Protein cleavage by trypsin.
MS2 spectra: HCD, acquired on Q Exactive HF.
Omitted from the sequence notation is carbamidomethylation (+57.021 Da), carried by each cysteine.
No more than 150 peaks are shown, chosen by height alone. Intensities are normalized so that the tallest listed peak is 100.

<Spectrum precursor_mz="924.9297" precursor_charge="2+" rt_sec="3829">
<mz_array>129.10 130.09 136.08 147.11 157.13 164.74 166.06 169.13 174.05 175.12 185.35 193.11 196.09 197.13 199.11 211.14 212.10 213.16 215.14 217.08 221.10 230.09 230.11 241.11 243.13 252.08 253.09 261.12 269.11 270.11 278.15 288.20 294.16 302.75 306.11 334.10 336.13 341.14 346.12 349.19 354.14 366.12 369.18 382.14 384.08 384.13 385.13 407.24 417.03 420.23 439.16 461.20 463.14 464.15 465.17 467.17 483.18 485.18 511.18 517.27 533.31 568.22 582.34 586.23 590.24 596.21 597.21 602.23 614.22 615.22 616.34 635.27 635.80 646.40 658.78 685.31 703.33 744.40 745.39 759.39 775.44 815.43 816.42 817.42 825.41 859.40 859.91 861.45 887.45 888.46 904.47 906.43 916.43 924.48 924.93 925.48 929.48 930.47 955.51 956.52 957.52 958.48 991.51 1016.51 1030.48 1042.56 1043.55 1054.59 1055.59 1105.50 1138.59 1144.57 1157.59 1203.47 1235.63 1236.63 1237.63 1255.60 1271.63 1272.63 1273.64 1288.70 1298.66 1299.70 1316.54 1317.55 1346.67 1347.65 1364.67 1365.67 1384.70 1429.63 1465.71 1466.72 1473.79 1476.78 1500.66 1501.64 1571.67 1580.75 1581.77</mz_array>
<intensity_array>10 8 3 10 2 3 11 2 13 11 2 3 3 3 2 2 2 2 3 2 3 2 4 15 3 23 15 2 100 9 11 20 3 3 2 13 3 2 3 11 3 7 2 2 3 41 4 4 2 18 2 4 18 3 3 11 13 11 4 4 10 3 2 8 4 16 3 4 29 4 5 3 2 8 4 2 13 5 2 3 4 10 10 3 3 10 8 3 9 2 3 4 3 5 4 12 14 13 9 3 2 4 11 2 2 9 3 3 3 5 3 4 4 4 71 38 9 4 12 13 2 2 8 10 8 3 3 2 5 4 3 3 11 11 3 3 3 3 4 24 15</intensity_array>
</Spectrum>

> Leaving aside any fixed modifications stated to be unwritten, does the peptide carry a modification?
The answer is no.

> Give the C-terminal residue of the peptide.
The residue is lysine (K).

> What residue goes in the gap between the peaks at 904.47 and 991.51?
A gap of 87.04 fits serine (S), residue mass 87.03.

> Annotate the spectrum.
| m/z | ion |
|---|---|
| 147.11 | y1 +K |
| 278.15 | y2 +M |
| 349.19 | y3 +A |
| 420.23 | y4 +A |
| 533.31 | y5 +L |
| 646.40 | y6 +L |
| 775.44 | y7 +E |
| 904.47 | y8 +E |
| 991.51 | y9 +S |
| 1138.59 | y10 +F |
| 1235.63 | y11 +P |
| 1364.67 | y12 +E |
| 1465.71 | y13 +T |
| 1580.75 | y14 +D |
| 859.40 | y15++ +H |
| 269.11 | b2 +MH |
| 384.13 | b3 +D |
| 485.18 | b4 +T |
| 614.22 | b5 +E |
| 1203.47 | b10 |
| 602.23 | b10++ |
| 1316.54 | b11 +L |
| 658.78 | b11++ |
| 1429.63 | b12 +L |
| 1500.66 | b13 +A |
| 129.10 | y1-H2O |
| 130.09 | y1-NH3 |
| 261.12 | y2-NH3 |
| 887.45 | y8-NH3 |
| 1346.67 | y12-H2O |
| 1347.65 | y12-NH3 |
| 366.12 | b3-H2O |
| 467.17 | b4-H2O |
| 596.21 | b5-H2O |
| 241.11 | a2 |
| 924.93 | prec++ |
| 215.14 | EL-CO internal |
| 217.08 | DT internal |
| 243.13 | EL internal |
| 253.09 | HD internal |
| 336.13 | HDT-H2O internal |
| 354.14 | HDT internal |
| 461.20 | EPFS internal |
| 483.18 | HDTE internal |
| 590.24 | PFSEE internal |
| 703.33 | PFSEEL internal |
| 270.11 | b2 isotope |
| 385.13 | b3 isotope |
| 597.21 | b5-H2O isotope |
| 859.91 | y15++ isotope |
| 1236.63 | y11 isotope |
| 1237.63 | y11 2nd isotope |
| 1365.67 | y12 isotope |

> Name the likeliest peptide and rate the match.
MHDTEPFSEELLAAMK
How sure: near certain

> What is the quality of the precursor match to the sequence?
The calculated m/z equals 924.9290; accordingly, the error equals +0.8 ppm.

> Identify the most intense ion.
m/z 269.11 is b2: the first 2 residues (MH), charge 1+.

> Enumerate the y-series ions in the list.
y1, y2, y3, y4, y5, y6, y7, y8, y9, y10, y11, y12, y13, y14 and y15.